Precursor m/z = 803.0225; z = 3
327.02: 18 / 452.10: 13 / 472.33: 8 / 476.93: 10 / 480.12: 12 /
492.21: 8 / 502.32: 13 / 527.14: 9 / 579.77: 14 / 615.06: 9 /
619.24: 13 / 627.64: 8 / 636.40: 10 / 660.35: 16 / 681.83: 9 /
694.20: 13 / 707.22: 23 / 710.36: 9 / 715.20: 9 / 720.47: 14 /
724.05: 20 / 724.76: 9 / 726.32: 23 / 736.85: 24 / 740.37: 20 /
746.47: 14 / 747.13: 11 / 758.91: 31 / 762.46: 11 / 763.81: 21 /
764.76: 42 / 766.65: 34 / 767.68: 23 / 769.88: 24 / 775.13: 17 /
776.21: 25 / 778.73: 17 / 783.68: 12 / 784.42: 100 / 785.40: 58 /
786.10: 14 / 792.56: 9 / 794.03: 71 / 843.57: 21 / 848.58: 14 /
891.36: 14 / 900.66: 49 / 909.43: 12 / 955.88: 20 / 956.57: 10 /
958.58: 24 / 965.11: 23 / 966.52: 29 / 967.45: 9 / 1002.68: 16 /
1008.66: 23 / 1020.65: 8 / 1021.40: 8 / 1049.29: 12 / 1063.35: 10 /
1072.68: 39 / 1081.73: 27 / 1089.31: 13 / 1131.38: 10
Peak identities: b13++ = 758.91 | y14++ = 792.56 | y8 = 891.36 | y16++ = 900.66 | y17++ = 965.11 | b17++ = 966.52 | b19-H2O++ = 1072.68 | b19++ = 1081.73
ID: (pyro)-QTEHEESLALEHENADDTEVK - 99%
Modifications: cyclisation to pyroglutamate on the N-terminus; Molecular formula: C99H151N27O43; Cleavages seen: 6 of 20; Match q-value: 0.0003; Order not fixed by the main ion series: Q1-H4, E6-S7, L8-E13, N14-D17, T18-E19, V20-K21

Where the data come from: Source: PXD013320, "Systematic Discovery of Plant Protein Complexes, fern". The sample was prepared from Ceratopteris richardii. Conditions of this sample: run type: fraction series; material: frond extract; extract: native extract, size exclusion chromatography. Cleavage enzyme: trypsin. The instrument in this experiment was Orbitrap Fusion. Fragment tolerance: 0.5 m/z.